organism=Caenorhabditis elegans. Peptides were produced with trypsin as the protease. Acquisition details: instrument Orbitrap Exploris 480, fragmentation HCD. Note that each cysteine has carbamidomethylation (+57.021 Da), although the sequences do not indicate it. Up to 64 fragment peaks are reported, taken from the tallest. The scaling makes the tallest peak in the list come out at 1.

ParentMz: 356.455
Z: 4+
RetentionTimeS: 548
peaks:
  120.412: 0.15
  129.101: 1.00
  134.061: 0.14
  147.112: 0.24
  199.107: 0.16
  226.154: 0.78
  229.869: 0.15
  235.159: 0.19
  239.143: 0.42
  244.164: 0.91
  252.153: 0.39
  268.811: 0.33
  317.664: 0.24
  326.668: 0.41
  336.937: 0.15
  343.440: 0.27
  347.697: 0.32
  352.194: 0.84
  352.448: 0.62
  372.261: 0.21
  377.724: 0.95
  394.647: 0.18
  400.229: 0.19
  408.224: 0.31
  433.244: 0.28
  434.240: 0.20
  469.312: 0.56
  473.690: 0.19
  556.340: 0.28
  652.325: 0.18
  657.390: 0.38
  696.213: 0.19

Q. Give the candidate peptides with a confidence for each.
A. KKGPEEPTSPKPK
Est. probability: 99%
Not ruled out: -

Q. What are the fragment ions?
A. 129.101 [b2 2+]; 147.112 [y1]; 199.107 [int(PT)]; 226.154 [y2-H2O]; 235.159 [y4 2+]; 244.164 [y2]; 252.153 [y7 3+]; 326.668 [b6-NH3 2+]; 352.194 [prec-NH3 4+]; 352.448 [prec-NH3 4+ isotope]; 372.261 [y3]; 377.724 [y7 2+]; 433.244 [y8-H2O 2+]; 469.312 [y4]; 556.340 [y5]; 652.325 [b6-NH3]; 657.390 [y6]

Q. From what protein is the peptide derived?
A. SRP54-type proteins GTP-binding domain-containing protein (CELE_F38A1.8, G4RYA5), residues 223 to 235.

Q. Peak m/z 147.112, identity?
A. The signal at m/z 147.112 is annotated y1: the last residue (K), charge 1+.

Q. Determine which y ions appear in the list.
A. y1, y2, y3, y4, y5, y6 and y7.

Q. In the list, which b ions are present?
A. b2.